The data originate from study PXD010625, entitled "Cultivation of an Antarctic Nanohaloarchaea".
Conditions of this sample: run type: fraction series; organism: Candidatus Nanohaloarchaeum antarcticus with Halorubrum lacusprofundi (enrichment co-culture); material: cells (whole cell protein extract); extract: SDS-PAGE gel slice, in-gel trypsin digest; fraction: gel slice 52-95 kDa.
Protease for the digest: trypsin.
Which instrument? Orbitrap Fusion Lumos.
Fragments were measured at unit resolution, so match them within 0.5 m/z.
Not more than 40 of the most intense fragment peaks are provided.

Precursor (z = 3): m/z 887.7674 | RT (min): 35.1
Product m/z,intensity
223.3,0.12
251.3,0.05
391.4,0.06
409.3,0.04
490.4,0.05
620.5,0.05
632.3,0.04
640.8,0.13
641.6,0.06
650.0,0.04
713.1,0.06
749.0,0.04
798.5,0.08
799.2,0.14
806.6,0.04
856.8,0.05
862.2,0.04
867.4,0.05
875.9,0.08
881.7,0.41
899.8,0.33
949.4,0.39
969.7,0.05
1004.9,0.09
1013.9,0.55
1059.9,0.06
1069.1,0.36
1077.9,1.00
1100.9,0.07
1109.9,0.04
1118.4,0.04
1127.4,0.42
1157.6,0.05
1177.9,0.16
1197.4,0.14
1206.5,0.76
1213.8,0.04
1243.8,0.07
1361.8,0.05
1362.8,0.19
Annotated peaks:
1077.9: y18^2
1206.5: y21^2
1013.9: y17^2
1127.4: y19^2
881.7: parent-H2O^3
949.4: y16^2
899.8: y15^2
1177.9: y20^2
1197.4: y21-H2O^2 or y21-NH3^2
223.3: a2
1004.9: y17-H2O^2 or y17-NH3^2
798.5: y13^2
969.7: y8
620.5: y5
251.3: b2
409.3: b4
749.0: y12^2
806.6: y7
Plausible peptides:
- SYGTVQEVSDVLREEYGEYKPGR 99%
Precursor mass error: +3.2 ppm; Explained intensity: 73%; Cleavages seen: 12 of 22; Observed mass: 2660.280 Da